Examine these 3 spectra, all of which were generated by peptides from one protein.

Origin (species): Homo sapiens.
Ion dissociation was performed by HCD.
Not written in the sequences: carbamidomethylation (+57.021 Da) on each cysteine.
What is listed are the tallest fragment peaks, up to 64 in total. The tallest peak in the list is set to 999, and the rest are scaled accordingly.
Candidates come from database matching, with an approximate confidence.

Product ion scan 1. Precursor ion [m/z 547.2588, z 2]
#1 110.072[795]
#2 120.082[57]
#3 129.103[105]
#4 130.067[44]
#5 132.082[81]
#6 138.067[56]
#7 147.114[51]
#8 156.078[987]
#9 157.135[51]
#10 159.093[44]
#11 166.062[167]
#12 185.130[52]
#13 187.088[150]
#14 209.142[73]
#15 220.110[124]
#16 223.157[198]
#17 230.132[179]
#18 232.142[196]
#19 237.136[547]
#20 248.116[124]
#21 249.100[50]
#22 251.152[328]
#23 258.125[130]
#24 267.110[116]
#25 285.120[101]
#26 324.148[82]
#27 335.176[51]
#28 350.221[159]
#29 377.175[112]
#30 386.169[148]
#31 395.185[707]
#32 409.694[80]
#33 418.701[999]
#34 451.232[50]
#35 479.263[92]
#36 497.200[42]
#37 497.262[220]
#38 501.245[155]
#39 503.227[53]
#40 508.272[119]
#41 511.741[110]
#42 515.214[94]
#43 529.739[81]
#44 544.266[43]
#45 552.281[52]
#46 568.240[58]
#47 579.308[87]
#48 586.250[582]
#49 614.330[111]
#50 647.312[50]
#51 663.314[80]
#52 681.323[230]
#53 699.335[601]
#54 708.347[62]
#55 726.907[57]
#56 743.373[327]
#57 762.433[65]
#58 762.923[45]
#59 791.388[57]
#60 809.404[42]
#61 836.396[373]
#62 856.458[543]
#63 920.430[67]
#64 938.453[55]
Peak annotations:
m/z 156.078: y1+ +H
m/z 285.120: y2+ +E
m/z 386.169: y3+ +T
m/z 515.214: y4+ +E
m/z 586.250: y5+ +A
m/z 699.335: y6+ +L
m/z 836.396: y7+ +H
m/z 418.701: y7++
m/z 511.741: y8++ +W
m/z 258.125: b2+ +AW
m/z 395.185: b3+ +H
m/z 508.272: b4+ +L
m/z 579.308: b5+ +A
m/z 708.347: b6+ +E
m/z 809.404: b7+ +T
m/z 138.067: y1-H2O+
m/z 267.110: y2-H2O+
m/z 497.200: y4-H2O+
m/z 568.240: y5-H2O+
m/z 681.323: y6-H2O+
m/z 409.694: y7-H2O++
m/z 377.175: b3-H2O+
m/z 791.388: b7-H2O+
m/z 920.430: b8-H2O+
m/z 230.132: a2+
m/z 157.135: int LA-CO
m/z 185.130: int LA
m/z 223.157: int HL-CO
m/z 251.152: int HL
m/z 324.148: int WH
m/z 451.232: int HLAE
m/z 110.072: imm H
m/z 159.093: imm W
Likeliest peptide: AWHLAETEH (very high)

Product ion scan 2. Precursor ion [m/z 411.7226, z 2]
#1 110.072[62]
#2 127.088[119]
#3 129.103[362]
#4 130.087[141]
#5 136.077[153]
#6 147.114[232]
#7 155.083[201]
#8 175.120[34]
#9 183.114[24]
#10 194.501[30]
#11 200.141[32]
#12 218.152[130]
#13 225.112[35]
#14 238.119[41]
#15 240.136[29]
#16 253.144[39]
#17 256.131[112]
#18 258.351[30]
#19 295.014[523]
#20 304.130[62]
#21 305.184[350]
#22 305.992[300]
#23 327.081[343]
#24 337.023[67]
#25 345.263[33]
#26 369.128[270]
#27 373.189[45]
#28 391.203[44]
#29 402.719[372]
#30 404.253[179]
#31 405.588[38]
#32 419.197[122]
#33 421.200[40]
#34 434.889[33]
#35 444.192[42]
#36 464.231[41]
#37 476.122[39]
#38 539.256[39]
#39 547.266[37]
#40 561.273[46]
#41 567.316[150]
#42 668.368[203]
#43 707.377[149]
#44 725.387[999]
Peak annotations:
m/z 147.114: y1+ +K
m/z 218.152: y2+ +A
m/z 305.184: y3+ +S
m/z 404.253: y4+ +V
m/z 567.316: y5+ +Y
m/z 668.368: y6+ +T
m/z 725.387: y7+ +G
m/z 155.083: b2+ +PG
m/z 256.131: b3+ +T
m/z 419.197: b4+ +Y
m/z 129.103: y1-H2O+
m/z 130.087: y1-NH3+
m/z 200.141: y2-H2O+
m/z 707.377: y7-H2O+
m/z 238.119: b3-H2O+
m/z 127.088: a2+
m/z 391.203: a4+
m/z 402.719: p-H2O++
m/z 136.077: imm Y
Likeliest peptide: PGTYVSAK (very high)

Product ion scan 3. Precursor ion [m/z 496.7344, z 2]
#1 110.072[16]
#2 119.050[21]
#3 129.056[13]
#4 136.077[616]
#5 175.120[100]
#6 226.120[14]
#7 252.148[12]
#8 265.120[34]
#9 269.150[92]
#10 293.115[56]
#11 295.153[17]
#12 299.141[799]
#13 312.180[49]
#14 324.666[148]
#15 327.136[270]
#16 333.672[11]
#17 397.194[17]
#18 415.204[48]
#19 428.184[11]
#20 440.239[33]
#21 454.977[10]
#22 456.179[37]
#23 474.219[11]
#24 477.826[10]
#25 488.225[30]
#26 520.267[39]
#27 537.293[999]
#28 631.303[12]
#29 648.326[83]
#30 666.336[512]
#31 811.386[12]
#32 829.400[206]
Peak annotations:
m/z 175.120: y1+ +R
m/z 312.180: y2+ +H
m/z 440.239: y3+ +Q
m/z 537.293: y4+ +P
m/z 269.150: y4++
m/z 666.336: y5+ +E
m/z 333.672: y5++
m/z 829.400: y6+ +Y
m/z 415.204: y6++
m/z 327.136: b2+ +YY
m/z 456.179: b3+ +E
m/z 295.153: y2-NH3+
m/z 520.267: y4-NH3+
m/z 648.326: y5-H2O+
m/z 324.666: y5-H2O++
m/z 811.386: y6-H2O+
m/z 299.141: a2+
m/z 428.184: a3+
m/z 488.225: p-NH3++
m/z 226.120: int PQ
m/z 265.120: int YE-CO
m/z 293.115: int YE
m/z 110.072: imm H
m/z 136.077: imm Y
Likeliest peptide: YYEPQHR (very high)

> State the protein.
Tumor necrosis factor receptor superfamily member 3 (LTBR, P36941).

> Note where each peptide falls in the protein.
YYEPQHR (50-56), PGTYVSAK (64-71), AWHLAETEH (409-417).

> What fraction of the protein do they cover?
The protein has 435 residues and they cover 24 of them (6%).